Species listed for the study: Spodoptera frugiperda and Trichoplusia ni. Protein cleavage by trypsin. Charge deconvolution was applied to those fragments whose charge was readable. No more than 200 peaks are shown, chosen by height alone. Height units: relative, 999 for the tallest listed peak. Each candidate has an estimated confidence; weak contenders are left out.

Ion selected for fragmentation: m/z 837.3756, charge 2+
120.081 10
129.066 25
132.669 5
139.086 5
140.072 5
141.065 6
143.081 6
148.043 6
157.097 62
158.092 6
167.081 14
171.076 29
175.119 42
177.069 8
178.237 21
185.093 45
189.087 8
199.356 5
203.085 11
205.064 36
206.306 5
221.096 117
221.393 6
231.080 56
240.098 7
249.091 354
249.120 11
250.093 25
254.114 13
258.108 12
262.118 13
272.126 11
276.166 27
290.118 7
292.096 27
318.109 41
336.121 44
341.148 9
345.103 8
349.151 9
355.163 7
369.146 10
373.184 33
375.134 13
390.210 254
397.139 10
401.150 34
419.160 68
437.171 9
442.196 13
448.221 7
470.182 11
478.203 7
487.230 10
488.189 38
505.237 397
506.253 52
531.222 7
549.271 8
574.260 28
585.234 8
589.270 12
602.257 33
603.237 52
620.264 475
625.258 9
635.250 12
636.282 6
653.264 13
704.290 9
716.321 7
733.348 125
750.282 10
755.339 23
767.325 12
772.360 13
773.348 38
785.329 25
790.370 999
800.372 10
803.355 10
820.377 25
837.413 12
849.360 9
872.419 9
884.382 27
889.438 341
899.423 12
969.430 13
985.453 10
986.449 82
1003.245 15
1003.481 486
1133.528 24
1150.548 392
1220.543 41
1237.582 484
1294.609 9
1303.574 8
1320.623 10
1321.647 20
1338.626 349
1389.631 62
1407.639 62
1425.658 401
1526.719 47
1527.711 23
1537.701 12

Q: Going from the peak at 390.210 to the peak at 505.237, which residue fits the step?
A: The observed gap, 115.027, agrees with the residue mass of aspartate (D), 115.027.

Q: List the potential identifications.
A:
1) M(+15.99)TSTSFNVGLN(+0.98)DNTR	99%

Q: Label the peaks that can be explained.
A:
120.081	imm. F
157.097	VG internal
158.092	y1-NH3
171.076	TS-H2O internal
175.119	y1
185.093	b2-CH4SO
189.087	TS internal
221.096	a2
231.080	b2-H2O
249.091	b2
250.093	b2 13C
262.118	FN internal
272.126	b3-CH4SO
276.166	y2
318.109	b3-H2O
336.121	b3
345.103	N(+0.98)DN internal
349.151	SFN internal
373.184	y3-NH3
390.210	y3
419.160	b4-H2O
437.171	b4
448.221	SFNV internal
487.230	y4-H2O
505.237	y4
602.257	y5-H2O
603.237	y5-NH3
620.264	y5
653.264	b6-H2O
716.321	y6-NH3
733.348	y6
755.339	y14-NH3²⁺
772.360	y7-H2O
773.348	y7-NH3
790.370	y7
872.419	y8-NH3
884.382	b8
889.438	y8
986.449	y9-NH3
1003.481	y9
1133.528	y10-NH3
1150.548	y10
1220.543	b12-CH4SO
1237.582	y11
1320.623	y12-H2O
1338.626	y12
1407.639	y13-H2O
1425.658	y13
1526.719	y14
1527.711	y14 13C